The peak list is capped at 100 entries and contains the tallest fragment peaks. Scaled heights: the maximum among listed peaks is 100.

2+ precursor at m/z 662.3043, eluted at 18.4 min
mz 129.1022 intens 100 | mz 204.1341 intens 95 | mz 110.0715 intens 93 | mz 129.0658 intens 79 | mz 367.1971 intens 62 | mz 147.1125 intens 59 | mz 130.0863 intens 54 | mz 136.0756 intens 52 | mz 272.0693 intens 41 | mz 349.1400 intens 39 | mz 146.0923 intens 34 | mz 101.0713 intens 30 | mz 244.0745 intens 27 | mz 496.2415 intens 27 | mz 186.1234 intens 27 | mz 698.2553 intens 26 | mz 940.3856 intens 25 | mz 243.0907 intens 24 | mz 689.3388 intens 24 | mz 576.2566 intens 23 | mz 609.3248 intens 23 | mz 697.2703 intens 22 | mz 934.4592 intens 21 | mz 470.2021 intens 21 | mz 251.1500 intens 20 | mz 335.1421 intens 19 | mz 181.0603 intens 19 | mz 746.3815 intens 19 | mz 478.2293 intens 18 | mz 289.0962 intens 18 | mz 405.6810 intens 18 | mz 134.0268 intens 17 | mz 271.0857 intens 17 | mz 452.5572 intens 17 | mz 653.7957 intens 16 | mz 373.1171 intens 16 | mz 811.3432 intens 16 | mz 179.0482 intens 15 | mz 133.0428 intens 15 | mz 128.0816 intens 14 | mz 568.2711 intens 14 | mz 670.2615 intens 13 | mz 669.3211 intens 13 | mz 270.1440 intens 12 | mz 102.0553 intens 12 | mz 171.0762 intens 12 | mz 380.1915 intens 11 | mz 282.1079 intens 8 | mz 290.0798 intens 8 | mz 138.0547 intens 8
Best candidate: QC(+57.02)TSTHLEYGK (high, 99%)
Elemental formula: C55H86N16O20S | Precursor error: +1.2 ppm | Share of listed intensity explained: 72% | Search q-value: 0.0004 | Source protein: Complement factor H (CFH, F7E3H8) | Taxon: Equus caballus | Neutral mass: 1322.594 Da
Marked peaks:
ion	m/z
y1	147.11
y2	204.13
y3	367.20
y4	496.24
y5	609.32
y6	746.38
y8	934.46
b2	289.10
y1-H2O	129.10
y1-NH3	130.09
y2-H2O	186.12
y4-H2O	478.23
b2-H2O	271.09
b2-NH3	272.07
b3-NH3	373.12
b6-H2O	697.27
b6-NH3	698.26
b6-H2O++	349.14
b7-NH3	811.34
b7-H2O++	405.68
b8-NH3	940.39
b8-H2O++	470.20
a1	101.07
precursor-NH3++	653.80
int(HL)	251.15
int(HLE)	380.19
Imm-E	102.06
Imm-H	110.07
Imm-C(cam)	133.04
Imm-Y	136.08

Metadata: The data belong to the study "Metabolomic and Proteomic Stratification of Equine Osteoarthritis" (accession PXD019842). The sample was obtained from Equus caballus. Conditions of this sample: material: synovial fluid; extract: ProteoMiner depleted. Protease: trypsin. Instrument used: Q Exactive.